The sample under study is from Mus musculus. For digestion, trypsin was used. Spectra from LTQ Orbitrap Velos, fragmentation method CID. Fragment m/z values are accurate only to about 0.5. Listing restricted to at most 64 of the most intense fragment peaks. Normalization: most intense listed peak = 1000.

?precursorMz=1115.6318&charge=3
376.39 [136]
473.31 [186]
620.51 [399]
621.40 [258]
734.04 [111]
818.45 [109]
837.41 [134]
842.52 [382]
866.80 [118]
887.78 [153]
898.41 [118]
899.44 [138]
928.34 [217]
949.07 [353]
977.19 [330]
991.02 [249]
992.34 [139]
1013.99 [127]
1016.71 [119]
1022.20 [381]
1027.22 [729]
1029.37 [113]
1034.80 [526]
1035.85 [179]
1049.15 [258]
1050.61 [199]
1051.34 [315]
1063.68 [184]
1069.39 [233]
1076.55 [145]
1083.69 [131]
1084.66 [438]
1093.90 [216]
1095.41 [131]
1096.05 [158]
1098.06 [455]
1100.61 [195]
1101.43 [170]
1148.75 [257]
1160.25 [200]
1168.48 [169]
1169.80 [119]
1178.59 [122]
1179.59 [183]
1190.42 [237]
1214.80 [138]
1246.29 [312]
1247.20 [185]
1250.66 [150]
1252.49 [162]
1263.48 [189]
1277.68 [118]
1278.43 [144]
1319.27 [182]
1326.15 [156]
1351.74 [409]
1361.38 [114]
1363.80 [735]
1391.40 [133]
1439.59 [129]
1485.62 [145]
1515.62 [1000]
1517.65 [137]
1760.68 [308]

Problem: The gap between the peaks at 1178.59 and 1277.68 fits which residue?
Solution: The separation is 99.09, consistent with valine (V) at residue mass 99.07.

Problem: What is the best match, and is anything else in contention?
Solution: [TMT6plex]-C[Nethylmaleimide]IVVEEGK[TMT6plex]EILVGDVGATITDPFK[TMT6plex]
Confidence: 0.99

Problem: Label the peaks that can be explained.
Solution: y1 (376.39), y3 (620.51), y5-H2O (818.45), b10++ (842.52), b5 (898.41), b13++ (977.19), b14++ (1034.80), y7 (1050.61), y9 (1178.59), b19-H2O++ (1246.29), y10 (1277.68), b23++ (1485.62)

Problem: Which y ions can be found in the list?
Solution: y1, y3, y7, y9 and y10.